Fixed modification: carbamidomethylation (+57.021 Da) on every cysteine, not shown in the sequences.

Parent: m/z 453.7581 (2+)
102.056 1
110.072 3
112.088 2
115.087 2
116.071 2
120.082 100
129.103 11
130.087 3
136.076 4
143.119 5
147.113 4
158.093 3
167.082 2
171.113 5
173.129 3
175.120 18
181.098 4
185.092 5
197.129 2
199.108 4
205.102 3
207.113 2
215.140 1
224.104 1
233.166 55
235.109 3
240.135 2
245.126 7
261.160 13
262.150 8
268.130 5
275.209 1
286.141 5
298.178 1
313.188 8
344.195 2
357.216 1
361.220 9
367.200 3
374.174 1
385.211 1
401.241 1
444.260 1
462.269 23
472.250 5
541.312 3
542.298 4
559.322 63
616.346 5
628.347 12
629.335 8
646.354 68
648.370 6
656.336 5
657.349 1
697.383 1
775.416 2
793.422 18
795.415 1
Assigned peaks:
- y1, 175.120
- y2, 262.150
- y3, 361.220
- y4, 462.269
- y5, 559.322
- y6, 646.354
- y7, 793.422
- b2, 261.160
- y1-NH3, 158.093
- y2-NH3, 245.126
- y3-NH3, 344.195
- y4-H2O, 444.260
- y5-H2O, 541.312
- y5-NH3, 542.298
- y6-H2O, 628.347
- y7-H2O, 775.416
- a2, 233.166
- internal SP-H2O, 167.082
- internal PT-CO, 171.113
- internal PT-H2O, 181.098
- internal SP, 185.092
- internal PT, 199.108
- internal FS-CO, 207.113
- internal FS, 235.109
- internal SPT-H2O, 268.130
- internal SPT, 286.141
- internal PTV, 298.178
- internal SPTV, 385.211
- R-NH3 immonium, 112.088
- F immonium, 120.082
Peptide matches:
1. LFSPTVSR [confident]
Calculated mass: 905.4971 Da
Mass error: +5.0 ppm
Intensity explained: 82%
Bonds covered: 7 of 7
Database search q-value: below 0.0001
From protein: Protein-glutamate methylesterase/protein-glutamine glutaminase (cheB, A0A0B7GRT4)
Position in protein: 154-161
Neutral mass: 905.502 Da
Residues the ladder does not order: none

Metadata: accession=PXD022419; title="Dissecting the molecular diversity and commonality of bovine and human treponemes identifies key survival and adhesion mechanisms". The sample: material: cell pellet. Enzyme used for proteolysis: trypsin. Data were collected on Q Exactive.